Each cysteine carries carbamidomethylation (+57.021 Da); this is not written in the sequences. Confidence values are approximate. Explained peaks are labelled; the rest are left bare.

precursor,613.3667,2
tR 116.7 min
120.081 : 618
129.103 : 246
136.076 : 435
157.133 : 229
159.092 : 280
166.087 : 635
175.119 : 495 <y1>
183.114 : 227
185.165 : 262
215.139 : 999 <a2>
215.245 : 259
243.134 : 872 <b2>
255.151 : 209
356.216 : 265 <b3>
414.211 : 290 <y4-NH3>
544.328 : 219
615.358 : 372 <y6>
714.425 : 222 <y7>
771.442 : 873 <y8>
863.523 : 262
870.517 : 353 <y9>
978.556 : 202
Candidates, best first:
1. ELLVGVAINAAR (prob. 99%)
Modified residues: none
Mass error: -0.1 ppm
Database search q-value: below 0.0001
Order taken from the database: E1-L2, A7-A11

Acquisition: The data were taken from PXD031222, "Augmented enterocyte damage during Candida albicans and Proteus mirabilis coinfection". Organisms in this study: Candida albicans and Proteus mirabilis HI4320. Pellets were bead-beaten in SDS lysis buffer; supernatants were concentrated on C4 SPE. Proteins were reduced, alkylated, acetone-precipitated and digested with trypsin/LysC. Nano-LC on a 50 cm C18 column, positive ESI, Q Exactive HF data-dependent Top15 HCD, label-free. Experimental condition: strain: HI4320; medium: KBM cell culture medium; treatment: none (unconditioned medium); time: 5 h. Digestion protease: trypsin. Acquisition instrument: Q Exactive HF.